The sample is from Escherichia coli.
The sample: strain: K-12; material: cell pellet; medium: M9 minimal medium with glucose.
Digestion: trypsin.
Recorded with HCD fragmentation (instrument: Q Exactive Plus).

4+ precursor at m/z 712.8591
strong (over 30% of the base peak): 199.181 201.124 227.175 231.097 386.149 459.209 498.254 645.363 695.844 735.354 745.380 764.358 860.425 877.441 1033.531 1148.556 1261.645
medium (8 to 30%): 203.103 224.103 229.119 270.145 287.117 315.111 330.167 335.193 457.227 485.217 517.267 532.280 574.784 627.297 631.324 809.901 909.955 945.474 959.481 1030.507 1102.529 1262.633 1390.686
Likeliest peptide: ILLSSMPGC[Carbamidomethyl]AVTEVEIDGVLHEYSTK
Match probability: 99%
Calculated mass: 2847.4034 Da
Bond coverage: 16 of 25
Protein's organism: Escherichia coli
Order taken from the database: L3-M6, P7-C9, G18-V19, S24-K26
Assignments: 335.193 = y3; 498.254 = y4; 627.297 = y5; 764.358 = y6; 877.441 = y7; 1033.531 = y9; 517.267 = y9++; 1148.556 = y10; 574.784 = y10++; 1261.645 = y11; 631.324 = y11++; 1390.686 = y12; 695.844 = y12++; 745.380 = y13++; 809.901 = y14++; 860.425 = y15++; 909.955 = y16++; 945.474 = y17++; 1102.529 = y20++; 735.354 = y20+++; 227.175 = b2; 645.363 = b6; 1030.507 = b10; 199.181 = a2; 201.124 = internal-LS; 203.103 = internal-TE-CO; 229.119 = internal-EV; 231.097 = internal-TE; 315.111 = internal-PGC[Carbamidomethyl]; 330.167 = internal-VTE; 386.149 = internal-PGC[Carbamidomethyl]A; 457.227 = internal-VEID; 459.209 = internal-TEVE; 485.217 = internal-PGC[Carbamidomethyl]AV